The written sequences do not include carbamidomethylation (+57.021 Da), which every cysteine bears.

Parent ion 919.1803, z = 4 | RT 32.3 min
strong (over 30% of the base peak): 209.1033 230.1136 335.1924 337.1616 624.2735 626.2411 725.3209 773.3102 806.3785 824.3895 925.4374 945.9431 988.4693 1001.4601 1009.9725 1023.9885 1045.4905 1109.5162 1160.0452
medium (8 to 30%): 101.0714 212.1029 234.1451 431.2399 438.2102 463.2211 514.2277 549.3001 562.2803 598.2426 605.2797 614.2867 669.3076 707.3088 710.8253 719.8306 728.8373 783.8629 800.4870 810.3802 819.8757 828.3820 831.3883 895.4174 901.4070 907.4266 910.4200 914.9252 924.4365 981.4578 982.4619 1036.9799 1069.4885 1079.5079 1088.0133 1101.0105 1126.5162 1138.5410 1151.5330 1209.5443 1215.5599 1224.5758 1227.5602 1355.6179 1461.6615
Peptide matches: {"AHQTGETVTGSGTQTQAGATQTVEQDSSHQTGR(+0.98)TSK": "55%", "AHQTGETVTGSGTQTQAGATQTVEQ(+0.98)DSSHQTGRTSK": "20%", "AHQTGETVTGSGTQTQAGATQTVEQDSSHQ(+0.98)TGRTSK": "20%"}
The peaks do not settle the modification site.
Organism: Homo sapiens
Peaks accounted for, assuming the first: 101.0714 = immonium Q | 209.1033 = b2 | 212.1029 = internal QT-H2O | 230.1136 = internal QT | 234.1451 = y2 | 335.1924 = y3 | 337.1616 = b3 | 438.2102 = b4 | 463.2211 = b9^2 | 549.3001 = y5 | 605.2797 = b13-H2O^2 | 614.2867 = b13^2 | 624.2735 = b6 | 669.3076 = b14-H2O^2 | 707.3088 = b7-H2O | 719.8306 = b15-H2O^2 | 725.3209 = b7 | 728.8373 = b15^2 | 783.8629 = b16-H2O^2 | 806.3785 = b8-H2O | 819.8757 = b17-NH3^2 | 824.3895 = b8 | 828.3820 = b17^2 | 831.3883 = y15^2 | 895.4174 = y16^2 | 907.4266 = b9-H2O | 914.9252 = precursor-NH3^4 | 925.4374 = b9 | 945.9431 = y17^2 | 981.4578 = y18^2 | 982.4619 = b10 | 1001.4601 = y19-NH3^2 | 1009.9725 = y19^2 | 1036.9799 = y20-NH3^2 | 1045.4905 = y20^2 | 1069.4885 = b11 | 1079.5079 = y32^3 | 1101.0105 = y21-NH3^2 | 1109.5162 = y21^2 | 1126.5162 = b12 | 1151.5330 = y22-NH3^2 | 1160.0452 = y22^2 | 1209.5443 = b13-H2O | 1215.5599 = y23-NH3^2 | 1227.5602 = b13 | 1355.6179 = b14 | 1461.6615 = y13

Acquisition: Species: Homo sapiens. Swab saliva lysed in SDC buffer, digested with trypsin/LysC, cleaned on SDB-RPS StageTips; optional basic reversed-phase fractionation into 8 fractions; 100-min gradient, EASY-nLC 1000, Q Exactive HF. Sample conditions: material: saliva; clinical group: healthy; fraction: 6. Proteins were subjected to digestion with trypsin. These are HCD spectra.